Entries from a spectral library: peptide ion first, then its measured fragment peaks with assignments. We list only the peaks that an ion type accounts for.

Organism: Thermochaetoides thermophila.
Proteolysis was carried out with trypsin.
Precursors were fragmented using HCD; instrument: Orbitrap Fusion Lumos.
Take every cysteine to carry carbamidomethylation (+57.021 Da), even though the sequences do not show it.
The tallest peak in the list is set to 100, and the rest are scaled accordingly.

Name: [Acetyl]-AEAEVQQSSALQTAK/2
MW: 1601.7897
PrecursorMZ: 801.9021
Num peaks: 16
201.087 26 int(EA)
228.133 15 int(VQ)
243.097 53 b2
314.134 100 b3
319.197 23 y3
443.177 98 b4
447.254 21 y4
542.246 25 b5
718.410 26 y7
805.441 42 y8
916.468 25 y9-NH3
933.496 32 y9
1043.541 17 y10-H2O
1044.527 27 y10-NH3
1061.558 52 y10
1160.621 40 y11
Confidence: 99%